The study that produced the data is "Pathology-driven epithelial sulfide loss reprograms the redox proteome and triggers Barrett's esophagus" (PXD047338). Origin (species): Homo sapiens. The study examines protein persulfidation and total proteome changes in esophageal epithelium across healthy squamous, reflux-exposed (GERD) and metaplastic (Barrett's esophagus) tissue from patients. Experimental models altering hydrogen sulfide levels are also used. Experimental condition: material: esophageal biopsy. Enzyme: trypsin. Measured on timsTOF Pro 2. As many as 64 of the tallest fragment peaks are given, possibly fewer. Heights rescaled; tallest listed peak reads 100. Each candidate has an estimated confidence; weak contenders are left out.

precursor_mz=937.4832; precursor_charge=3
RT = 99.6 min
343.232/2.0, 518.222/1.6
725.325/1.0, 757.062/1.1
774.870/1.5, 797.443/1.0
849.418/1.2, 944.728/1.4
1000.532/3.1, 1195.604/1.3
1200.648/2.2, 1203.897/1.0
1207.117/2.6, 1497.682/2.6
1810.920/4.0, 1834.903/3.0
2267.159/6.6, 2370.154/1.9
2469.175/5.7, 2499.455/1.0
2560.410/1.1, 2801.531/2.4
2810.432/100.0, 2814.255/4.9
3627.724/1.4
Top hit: GGNLRDKLDGNELDLSLSDLNEVPVK
Match confidence: about even
Fragment annotation: y3 = 343.232, b16++ = 849.418, y9 = 1000.532, y11 = 1200.648, b17 = 1810.920, p = 2810.432